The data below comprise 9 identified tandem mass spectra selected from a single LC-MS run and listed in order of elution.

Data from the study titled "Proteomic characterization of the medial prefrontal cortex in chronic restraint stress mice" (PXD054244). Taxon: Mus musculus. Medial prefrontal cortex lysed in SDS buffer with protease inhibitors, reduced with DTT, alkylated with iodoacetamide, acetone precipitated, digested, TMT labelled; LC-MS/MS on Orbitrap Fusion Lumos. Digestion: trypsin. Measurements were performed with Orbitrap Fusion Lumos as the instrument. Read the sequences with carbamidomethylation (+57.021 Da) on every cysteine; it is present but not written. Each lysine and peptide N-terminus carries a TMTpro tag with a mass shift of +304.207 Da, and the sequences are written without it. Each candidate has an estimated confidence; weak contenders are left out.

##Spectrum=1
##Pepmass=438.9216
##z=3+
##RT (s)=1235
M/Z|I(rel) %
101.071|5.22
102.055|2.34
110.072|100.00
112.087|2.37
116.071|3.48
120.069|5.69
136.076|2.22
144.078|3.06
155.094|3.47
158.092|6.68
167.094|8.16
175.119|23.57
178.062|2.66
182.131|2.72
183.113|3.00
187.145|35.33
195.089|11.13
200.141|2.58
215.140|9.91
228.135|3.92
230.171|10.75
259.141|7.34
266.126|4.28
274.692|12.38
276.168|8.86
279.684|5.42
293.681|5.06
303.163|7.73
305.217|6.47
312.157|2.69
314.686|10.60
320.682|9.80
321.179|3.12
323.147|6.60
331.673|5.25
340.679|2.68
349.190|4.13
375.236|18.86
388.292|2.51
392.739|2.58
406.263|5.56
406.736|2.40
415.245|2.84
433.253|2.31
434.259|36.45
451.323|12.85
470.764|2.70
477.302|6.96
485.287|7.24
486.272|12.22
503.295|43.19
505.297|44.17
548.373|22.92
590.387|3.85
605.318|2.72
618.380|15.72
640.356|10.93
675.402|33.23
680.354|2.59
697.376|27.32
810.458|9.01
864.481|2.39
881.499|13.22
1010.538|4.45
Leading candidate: EALGHQVTR
Confidence: secure
Runners-up: none
Calculated mass: 1313.7376 Da
Fragment matches:
* 175.12 = y1
* 276.17 = y2
* 375.24 = y3
* 503.30 = y4
* 640.36 = y5
* 320.68 = y5 2+
* 697.38 = y6
* 349.19 = y6 2+
* 810.46 = y7
* 881.50 = y8
* 434.26 = b1
* 505.30 = b2
* 618.38 = b3
* 675.40 = b4
* 406.74 = b5 2+
* 470.76 = b6 2+
* 158.09 = y1-NH3
* 259.14 = y2-NH3
* 485.29 = y4-H2O
* 486.27 = y4-NH3
* 680.35 = y6-NH3
* 340.68 = y6-NH3 2+
* 406.26 = a1
* 477.30 = a2
* 590.39 = a3
* 167.09 = internal GH-CO
* 195.09 = internal GH
* 200.14 = internal QV-CO
* 228.14 = internal QV
* 266.13 = internal HQ
* 323.15 = internal GHQ
* 101.07 = imm. Q
* 102.06 = imm. E
* 110.07 = imm. H
* 112.09 = imm. R-NH3
* 305.22 = tag ion

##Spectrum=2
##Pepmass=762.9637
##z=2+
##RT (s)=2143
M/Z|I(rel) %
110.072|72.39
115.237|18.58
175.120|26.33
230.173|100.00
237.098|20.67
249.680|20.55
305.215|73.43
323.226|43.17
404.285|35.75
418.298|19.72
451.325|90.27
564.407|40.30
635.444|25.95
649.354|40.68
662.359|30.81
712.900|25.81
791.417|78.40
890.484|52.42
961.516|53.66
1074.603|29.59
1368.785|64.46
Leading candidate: VEEEVALK
Confidence: secure
Runners-up: none
Calculated mass: 1523.9056 Da
Fragment matches:
* 451.33 = y1
* 564.41 = y2
* 635.44 = y3
* 404.29 = b1
* 791.42 = b4
* 890.48 = b5
* 961.52 = b6
* 1074.60 = b7
* 305.22 = tag ion

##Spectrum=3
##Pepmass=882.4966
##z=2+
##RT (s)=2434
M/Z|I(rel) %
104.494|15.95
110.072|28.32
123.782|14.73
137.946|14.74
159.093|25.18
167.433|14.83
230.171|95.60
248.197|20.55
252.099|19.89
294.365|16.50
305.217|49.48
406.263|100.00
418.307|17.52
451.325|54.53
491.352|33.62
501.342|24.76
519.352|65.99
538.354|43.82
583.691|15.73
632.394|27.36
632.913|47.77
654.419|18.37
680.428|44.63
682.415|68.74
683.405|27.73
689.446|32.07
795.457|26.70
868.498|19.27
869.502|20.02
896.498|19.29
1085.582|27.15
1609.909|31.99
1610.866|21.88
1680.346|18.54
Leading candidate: TIYWTDAASK
Confidence: secure
Runners-up: none
Calculated mass: 1762.9751 Da
Fragment matches:
* 451.33 = y1
* 538.35 = y2
* 680.43 = y4
* 795.46 = y5
* 896.50 = y6
* 406.26 = b1
* 519.35 = b2
* 682.42 = b3
* 868.50 = b4
* 501.34 = b2-H2O
* 491.35 = a2
* 654.42 = a3
* 159.09 = imm. W
* 305.22 = tag ion
* 869.50 = b4 iso1

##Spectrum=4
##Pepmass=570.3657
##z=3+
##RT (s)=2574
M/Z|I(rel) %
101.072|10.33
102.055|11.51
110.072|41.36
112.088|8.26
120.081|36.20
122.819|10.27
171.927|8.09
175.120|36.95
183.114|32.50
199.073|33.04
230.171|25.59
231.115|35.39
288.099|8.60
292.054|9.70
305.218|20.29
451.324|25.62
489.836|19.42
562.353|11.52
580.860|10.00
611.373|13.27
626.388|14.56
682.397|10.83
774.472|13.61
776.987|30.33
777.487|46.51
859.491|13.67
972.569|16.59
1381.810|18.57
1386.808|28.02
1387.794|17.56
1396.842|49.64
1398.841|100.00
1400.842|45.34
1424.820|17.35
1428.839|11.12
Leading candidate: KLQCLLLGR
Confidence: probable
Runners-up: none
Calculated mass: 1708.0679 Da
Fragment matches:
* 175.12 = y1
* 859.49 = y7
* 972.57 = y8
* 489.84 = b3 2+
* 626.39 = b5 2+
* 101.07 = imm. Q
* 112.09 = imm. R-NH3
* 305.22 = tag ion

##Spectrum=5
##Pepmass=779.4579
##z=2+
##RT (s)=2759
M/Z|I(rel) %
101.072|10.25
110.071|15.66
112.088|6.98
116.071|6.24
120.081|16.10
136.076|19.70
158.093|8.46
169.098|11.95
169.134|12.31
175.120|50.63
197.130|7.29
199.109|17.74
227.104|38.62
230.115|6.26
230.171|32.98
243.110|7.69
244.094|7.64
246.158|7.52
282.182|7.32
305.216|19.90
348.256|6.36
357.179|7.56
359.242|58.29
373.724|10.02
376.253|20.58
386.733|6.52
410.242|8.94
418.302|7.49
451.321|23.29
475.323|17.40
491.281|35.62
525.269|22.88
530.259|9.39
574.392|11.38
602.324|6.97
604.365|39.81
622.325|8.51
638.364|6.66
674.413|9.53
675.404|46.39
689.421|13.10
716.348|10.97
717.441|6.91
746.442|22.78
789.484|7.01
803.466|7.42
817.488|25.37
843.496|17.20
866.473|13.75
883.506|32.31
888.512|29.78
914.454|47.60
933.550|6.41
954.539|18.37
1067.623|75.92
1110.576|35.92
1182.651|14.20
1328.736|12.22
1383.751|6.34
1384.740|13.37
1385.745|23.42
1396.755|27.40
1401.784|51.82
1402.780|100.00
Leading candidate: ADLAPALQDLAR
Confidence: probable
Runners-up: none
Calculated mass: 1556.8847 Da
Fragment matches:
* 175.12 = y1
* 246.16 = y2
* 359.24 = y3
* 602.32 = y5
* 883.51 = y8
* 954.54 = y9
* 1067.62 = y10
* 1182.65 = y11
* 376.25 = b1
* 491.28 = b2
* 604.37 = b3
* 675.40 = b4
* 843.50 = b6
* 158.09 = y1-NH3
* 866.47 = y8-NH3
* 348.26 = a1
* 282.18 = internal LAP
* 357.18 = internal LQD
* 410.24 = internal PALQ
* 525.27 = internal PALQD
* 101.07 = imm. Q
* 112.09 = imm. R-NH3
* 305.22 = tag ion

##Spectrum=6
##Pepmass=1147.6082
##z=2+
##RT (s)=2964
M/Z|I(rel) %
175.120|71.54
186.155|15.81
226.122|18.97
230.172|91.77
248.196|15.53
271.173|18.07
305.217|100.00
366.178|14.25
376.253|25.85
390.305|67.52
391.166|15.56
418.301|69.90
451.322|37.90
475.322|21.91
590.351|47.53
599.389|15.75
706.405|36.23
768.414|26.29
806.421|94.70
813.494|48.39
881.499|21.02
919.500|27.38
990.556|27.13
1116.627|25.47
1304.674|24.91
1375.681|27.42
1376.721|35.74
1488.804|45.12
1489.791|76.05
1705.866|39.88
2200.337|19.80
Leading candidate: IGDTDLAGMSSEQVAQVLR
Confidence: probable
Runners-up: none
Calculated mass: 2293.1909 Da
Fragment matches:
* 175.12 = y1
* 813.49 = y7
* 1116.63 = y10
* 1304.67 = y12
* 1375.68 = y13
* 1488.80 = y14
* 418.30 = b1
* 475.32 = b2
* 590.35 = b3
* 806.42 = b5
* 919.50 = b6
* 990.56 = b7
* 271.17 = y2-NH3
* 390.31 = a1
* 305.22 = tag ion

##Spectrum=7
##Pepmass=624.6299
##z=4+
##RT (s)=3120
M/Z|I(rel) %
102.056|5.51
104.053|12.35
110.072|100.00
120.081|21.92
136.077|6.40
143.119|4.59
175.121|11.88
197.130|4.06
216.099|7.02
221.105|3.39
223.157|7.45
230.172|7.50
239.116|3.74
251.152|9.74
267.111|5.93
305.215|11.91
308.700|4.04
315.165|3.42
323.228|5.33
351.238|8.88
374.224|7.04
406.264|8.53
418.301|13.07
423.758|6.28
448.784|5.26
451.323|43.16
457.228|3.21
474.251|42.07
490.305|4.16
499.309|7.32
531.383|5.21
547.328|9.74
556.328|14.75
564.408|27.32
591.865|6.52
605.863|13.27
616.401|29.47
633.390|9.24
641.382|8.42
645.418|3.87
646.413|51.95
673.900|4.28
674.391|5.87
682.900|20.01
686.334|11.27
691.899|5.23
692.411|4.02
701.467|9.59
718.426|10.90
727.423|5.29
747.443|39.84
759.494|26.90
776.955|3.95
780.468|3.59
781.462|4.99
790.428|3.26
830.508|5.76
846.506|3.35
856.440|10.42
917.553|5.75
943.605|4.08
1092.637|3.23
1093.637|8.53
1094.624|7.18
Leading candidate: LIDLHTNVATAVLEHIK
Confidence: secure
Runners-up: none
Calculated mass: 2494.4768 Da
Fragment matches:
* 451.32 = y1
* 564.41 = y2
* 701.47 = y3
* 351.24 = y3 2+
* 830.51 = y4
* 943.61 = y5
* 418.30 = b1
* 531.38 = b2
* 646.41 = b3
* 759.49 = b4
* 448.78 = b5 2+
* 499.31 = b6 2+
* 556.33 = b7 2+
* 605.86 = b8 2+
* 641.38 = b9 2+
* 691.90 = b10 2+
* 727.42 = b11 2+
* 776.96 = b12 2+
* 490.31 = b6-H2O 2+
* 1093.64 = b7-H2O
* 1094.62 = b7-NH3
* 547.33 = b7-H2O 2+
* 682.90 = b10-H2O 2+
* 718.43 = b11-H2O 2+
* 216.10 = internal TN
* 221.11 = internal HT-H2O
* 223.16 = internal LH-CO
* 239.12 = internal HT
* 251.15 = internal LH
* 267.11 = internal EH
* 315.17 = internal TNV
* 102.06 = imm. E
* 110.07 = imm. H
* 305.22 = tag ion

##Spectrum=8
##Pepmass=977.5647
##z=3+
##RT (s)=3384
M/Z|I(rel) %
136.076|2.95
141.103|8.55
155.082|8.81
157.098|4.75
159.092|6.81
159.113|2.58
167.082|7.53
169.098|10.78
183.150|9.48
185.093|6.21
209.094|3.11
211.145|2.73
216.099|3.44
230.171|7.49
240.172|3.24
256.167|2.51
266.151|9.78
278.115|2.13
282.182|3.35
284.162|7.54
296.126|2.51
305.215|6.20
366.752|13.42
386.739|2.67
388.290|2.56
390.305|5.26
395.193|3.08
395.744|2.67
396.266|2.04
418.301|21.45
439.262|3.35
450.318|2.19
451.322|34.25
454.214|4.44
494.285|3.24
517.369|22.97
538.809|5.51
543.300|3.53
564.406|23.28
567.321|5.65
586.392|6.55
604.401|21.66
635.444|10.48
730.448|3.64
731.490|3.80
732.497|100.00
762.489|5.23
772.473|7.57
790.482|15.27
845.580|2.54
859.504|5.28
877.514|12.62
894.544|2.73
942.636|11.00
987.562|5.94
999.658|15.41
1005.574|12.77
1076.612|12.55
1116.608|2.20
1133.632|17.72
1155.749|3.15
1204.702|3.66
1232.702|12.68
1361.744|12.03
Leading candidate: IVSWSQAGVEPSVMGVGPIPAIK
Confidence: secure
Runners-up: none
Calculated mass: 2929.6596 Da
Fragment matches:
* 451.32 = y1
* 564.41 = y2
* 635.44 = y3
* 732.50 = y4
* 366.75 = y4 2+
* 845.58 = y5
* 942.64 = y6
* 999.66 = y7
* 1155.75 = y9
* 418.30 = b1
* 517.37 = b2
* 604.40 = b3
* 790.48 = b4
* 877.51 = b5
* 1005.57 = b6
* 1076.61 = b7
* 1133.63 = b8
* 1232.70 = b9
* 1361.74 = b10
* 586.39 = b3-H2O
* 772.47 = b4-H2O
* 859.50 = b5-H2O
* 987.56 = b6-H2O
* 1116.61 = b8-NH3
* 390.31 = a1
* 762.49 = a4
* 1204.70 = a9
* 141.10 = internal PA-CO
* 155.08 = internal GP
* 157.10 = internal GV
* 167.08 = internal PS-H2O
* 169.10 = internal PA
* 183.15 = internal PI-CO
* 185.09 = internal PS
* 211.15 = internal PI
* 216.10 = internal SQ
* 266.15 = internal PSV-H2O
* 282.18 = internal IPA
* 284.16 = internal PSV
* 159.09 = imm. W
* 305.22 = tag ion

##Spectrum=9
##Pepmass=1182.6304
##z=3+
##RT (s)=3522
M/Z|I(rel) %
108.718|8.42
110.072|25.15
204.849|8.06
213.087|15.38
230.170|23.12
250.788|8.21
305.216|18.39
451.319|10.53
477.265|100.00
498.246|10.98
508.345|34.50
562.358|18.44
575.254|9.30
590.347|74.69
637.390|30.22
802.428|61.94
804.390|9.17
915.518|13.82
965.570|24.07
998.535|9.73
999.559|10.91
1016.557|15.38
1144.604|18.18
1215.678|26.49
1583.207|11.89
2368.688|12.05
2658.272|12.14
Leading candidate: GDIPDLTQAPSSLMETLEQHLNTLEGK
Confidence: probable
Runners-up: none
Calculated mass: 3544.8580 Da
Fragment matches:
* 451.32 = y1
* 508.35 = y2
* 637.39 = y3
* 965.57 = y6
* 477.27 = b2
* 590.35 = b3
* 802.43 = b5
* 915.52 = b6
* 1016.56 = b7
* 1144.60 = b8
* 1215.68 = b9
* 998.54 = b7-H2O
* 562.36 = a3
* 213.09 = internal PD
* 110.07 = imm. H
* 305.22 = tag ion